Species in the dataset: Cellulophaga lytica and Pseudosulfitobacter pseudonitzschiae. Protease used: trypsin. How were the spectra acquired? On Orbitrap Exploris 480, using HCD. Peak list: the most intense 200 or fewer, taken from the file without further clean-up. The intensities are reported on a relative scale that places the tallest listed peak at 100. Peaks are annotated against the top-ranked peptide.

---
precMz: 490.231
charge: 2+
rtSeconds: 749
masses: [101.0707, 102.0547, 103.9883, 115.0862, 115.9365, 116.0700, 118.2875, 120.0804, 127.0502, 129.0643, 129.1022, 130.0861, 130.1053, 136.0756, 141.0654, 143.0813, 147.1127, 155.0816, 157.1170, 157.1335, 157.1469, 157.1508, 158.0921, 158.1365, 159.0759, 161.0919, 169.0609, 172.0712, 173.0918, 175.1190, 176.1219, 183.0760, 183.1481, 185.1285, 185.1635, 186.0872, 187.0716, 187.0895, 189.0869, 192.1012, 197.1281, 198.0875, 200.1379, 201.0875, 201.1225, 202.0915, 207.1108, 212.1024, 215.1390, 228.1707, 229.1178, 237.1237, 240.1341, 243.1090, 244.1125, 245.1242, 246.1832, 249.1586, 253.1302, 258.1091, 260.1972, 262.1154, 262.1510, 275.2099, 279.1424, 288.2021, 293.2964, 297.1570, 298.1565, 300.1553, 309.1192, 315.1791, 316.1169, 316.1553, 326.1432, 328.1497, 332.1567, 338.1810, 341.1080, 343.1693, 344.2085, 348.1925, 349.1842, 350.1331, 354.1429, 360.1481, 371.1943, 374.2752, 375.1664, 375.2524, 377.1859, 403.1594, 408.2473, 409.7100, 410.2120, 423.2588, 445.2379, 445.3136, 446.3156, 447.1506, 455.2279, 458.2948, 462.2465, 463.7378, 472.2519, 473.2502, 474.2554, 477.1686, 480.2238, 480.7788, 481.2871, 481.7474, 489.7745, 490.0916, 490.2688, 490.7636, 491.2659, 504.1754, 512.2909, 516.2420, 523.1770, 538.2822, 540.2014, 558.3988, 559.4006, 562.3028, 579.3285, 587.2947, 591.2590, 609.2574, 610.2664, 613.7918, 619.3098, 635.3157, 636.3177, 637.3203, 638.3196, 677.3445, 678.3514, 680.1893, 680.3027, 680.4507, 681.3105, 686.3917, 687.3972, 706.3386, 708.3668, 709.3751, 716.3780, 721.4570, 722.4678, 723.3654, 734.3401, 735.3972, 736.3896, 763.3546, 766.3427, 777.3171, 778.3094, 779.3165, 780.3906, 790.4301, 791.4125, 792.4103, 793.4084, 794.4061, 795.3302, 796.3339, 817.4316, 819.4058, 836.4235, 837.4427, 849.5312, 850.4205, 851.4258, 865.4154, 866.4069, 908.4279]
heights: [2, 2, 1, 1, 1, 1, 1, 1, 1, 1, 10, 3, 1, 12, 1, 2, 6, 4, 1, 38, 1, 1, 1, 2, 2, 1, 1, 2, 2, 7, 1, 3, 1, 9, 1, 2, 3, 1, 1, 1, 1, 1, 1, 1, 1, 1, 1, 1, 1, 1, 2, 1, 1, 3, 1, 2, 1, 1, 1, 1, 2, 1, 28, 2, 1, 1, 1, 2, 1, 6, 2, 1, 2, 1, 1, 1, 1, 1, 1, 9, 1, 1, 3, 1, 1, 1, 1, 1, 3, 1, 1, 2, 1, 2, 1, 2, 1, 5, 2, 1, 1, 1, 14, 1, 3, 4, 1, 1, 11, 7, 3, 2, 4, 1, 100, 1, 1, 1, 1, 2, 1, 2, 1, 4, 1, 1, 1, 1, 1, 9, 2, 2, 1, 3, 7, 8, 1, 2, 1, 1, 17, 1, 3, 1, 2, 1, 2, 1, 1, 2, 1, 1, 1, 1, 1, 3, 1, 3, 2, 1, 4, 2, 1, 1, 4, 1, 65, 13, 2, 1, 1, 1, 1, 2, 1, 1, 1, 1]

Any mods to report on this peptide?
None to report.

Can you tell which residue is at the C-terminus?
That is arginine (R).

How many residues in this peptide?
The peptide has 9 residues.

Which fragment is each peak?
  102.0547 immonium E
  157.1335 a2
  158.0921 y1-17
  159.0759 internal-DA-28
  173.0918 internal-AE-28
  175.1190 y1
  176.1219 y1 iso1
  183.0760 internal-AE-18
  185.1285 b2
  187.0716 internal-DA
  201.0875 internal-AE
  201.1225 internal-ID-28
  229.1178 internal-ID
  245.1242 y2-17
  262.1510 y2
  300.1553 b3
  316.1169 internal-DAE
  332.1567 y3-17
  349.1842 y3
  371.1943 b4
  480.2238 y4
  591.2590 y5-18
  680.3027 y6
  681.3105 y6 iso1
  777.3171 y7-18
  778.3094 y7-17
  779.3165 y7-17 iso1
  795.3302 y7
  796.3339 y7 iso1

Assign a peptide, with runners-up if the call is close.
AIDAEMSSR
Confidence: 0.99

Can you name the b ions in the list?
b2, b3 and b4.